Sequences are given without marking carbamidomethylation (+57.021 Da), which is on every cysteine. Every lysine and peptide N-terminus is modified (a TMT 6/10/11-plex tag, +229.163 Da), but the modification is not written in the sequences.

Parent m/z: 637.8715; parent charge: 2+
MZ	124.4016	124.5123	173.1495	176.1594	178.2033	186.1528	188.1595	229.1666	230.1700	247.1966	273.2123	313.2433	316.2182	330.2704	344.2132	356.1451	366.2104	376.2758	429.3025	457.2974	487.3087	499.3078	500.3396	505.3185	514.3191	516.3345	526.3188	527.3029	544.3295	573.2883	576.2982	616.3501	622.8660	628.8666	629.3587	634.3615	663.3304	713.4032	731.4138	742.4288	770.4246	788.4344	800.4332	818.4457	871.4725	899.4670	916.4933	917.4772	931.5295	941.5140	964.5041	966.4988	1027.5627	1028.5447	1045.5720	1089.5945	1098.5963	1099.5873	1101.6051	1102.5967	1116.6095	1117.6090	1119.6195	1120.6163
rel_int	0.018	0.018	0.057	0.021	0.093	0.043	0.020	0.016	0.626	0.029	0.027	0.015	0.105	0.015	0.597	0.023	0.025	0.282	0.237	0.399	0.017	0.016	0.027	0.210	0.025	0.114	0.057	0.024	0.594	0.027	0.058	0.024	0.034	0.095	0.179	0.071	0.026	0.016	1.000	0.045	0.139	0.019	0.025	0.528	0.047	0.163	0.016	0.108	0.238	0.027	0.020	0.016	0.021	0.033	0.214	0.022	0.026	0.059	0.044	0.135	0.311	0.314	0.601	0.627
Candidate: NLSPEEK [high, 90%] or NISPEEK [very low, 10%]
Leucine and isoleucine cannot be told apart here.
Chemical formula: C50[13C]8H97N11[15N]2O18; Mass error: +0.1 ppm; Share of listed intensity explained: 65%; Backbone bonds with an ion: 6 of 6; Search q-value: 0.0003
Peak labels for the first candidate: intact tag (230.17), a1+ (316.22), b1+ (344.21), int PEE (356.15), y4++ (366.21), y1+ (376.28), a2+ (429.30), b2+ (457.30), y2-H2O+ (487.31), y2+ (505.32), a3+ (516.33), b3-H2O+ (526.32), b3-NH3+ (527.30), b3+ (544.33), y3-H2O+ (616.35), p-H2O++ (628.87), p-NH3++ (629.36), y3+ (634.36), y4-H2O+ (713.40), y4+ (731.41), a5+ (742.43), b5+ (770.42), y5-H2O+ (800.43), y5+ (818.45), a6+ (871.47), b6+ (899.47), y6+ (931.53)

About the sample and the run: Derived from Mus musculus. The sample: run type: fraction series; material: liver; genotype: Hlcs floxed; time: 24 h fasted; tmt mix: eGFP-injected control and iCre-injected Hlcs liver knockout; fraction: 14. Proteolysis: trypsin. Tandem mass spectra were obtained on Orbitrap Fusion Lumos by means of HCD fragmentation.